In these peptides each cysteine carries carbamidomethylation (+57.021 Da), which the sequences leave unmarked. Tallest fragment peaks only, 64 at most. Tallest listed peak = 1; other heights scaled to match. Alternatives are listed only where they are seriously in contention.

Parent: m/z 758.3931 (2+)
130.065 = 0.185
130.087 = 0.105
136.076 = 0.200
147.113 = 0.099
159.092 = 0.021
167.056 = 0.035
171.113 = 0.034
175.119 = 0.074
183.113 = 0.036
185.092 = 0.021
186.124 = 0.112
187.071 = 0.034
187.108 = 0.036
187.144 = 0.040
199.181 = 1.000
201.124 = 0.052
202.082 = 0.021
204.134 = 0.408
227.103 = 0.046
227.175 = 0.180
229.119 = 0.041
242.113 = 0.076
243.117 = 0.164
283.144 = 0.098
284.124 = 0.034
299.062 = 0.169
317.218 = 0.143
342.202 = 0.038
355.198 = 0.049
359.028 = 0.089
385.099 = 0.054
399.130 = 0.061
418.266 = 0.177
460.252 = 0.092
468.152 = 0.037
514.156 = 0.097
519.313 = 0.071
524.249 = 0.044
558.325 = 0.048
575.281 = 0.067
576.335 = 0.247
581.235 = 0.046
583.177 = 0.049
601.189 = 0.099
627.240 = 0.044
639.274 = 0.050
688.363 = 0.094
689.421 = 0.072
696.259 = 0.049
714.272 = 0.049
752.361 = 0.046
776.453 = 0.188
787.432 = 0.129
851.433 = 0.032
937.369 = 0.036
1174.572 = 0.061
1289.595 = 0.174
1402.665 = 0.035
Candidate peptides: {"LLDN[Ammonia-loss]WDSLGTTLGK": "40%"}
Precursor neutral mass: 1514.772 Da
Ion assignments:
147.113 → y1
204.134 → y2
317.218 → y3
418.266 → y4
519.313 → y5
576.335 → y6
689.421 → y7
776.453 → y8
1174.572 → y11
1289.595 → y12
227.175 → b2
342.202 → b3
130.087 → y1-NH3
186.124 → y2-H2O
187.108 → y2-NH3
558.325 → y6-H2O
199.181 → a2
171.113 → int(LG)
183.113 → int(SL-H2O)
201.124 → int(SL)
229.119 → int(LD)
399.130 → int(DN[Ammonia-loss]W)
514.156 → int(DN[Ammonia-loss]WD)
159.092 → imm W

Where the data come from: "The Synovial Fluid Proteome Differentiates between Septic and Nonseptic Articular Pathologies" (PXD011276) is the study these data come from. This sample is of Equus caballus origin. Recorded for this sample: material: synovial fluid; health: osteochondrosis; extract: ProteoMiner low-abundance protein enrichment, on-bead tryptic digest. Cleavage enzyme: trypsin. Measurements were performed with Q Exactive as the instrument.